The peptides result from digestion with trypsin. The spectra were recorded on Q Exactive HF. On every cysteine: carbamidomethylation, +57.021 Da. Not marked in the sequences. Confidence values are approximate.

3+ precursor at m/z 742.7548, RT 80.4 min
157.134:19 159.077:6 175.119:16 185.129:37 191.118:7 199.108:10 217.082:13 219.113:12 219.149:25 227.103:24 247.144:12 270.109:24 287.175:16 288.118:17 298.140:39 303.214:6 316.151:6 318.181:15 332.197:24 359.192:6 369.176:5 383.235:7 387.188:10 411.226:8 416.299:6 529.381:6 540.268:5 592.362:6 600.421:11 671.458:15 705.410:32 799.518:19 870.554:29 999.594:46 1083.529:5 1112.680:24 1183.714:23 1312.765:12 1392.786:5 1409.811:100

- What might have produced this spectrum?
  IAFVASEVPEAIEAQAALIKR (99%)

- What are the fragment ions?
  1409.811 → y13
999.594 → y9
298.140 → internal-PEA
185.129 → b2
705.410 → y13(2+)
870.554 → y8
219.149 → internal-FV-CO
270.109 → internal-ASE-H2O
332.197 → b3
227.103 → internal-PE
1112.680 → y10
1183.714 → y11
157.134 → a2
799.518 → y7
288.118 → internal-ASE
175.119 → y1
318.181 → internal-AFV
671.458 → y6
217.082 → internal-SE
219.113 → internal-AF
247.144 → internal-FV
1312.765 → y12
600.421 → y5
199.108 → internal-PE-CO
387.188 → internal-VASE
411.226 → internal-PEAI
191.118 → internal-AF-CO
416.299 → y3
303.214 → y2
529.381 → y4
159.077 → internal-AS
592.362 → y11(2+)
316.151 → internal-SEV
540.268 → internal-PEAIE
1392.786 → y13-NH3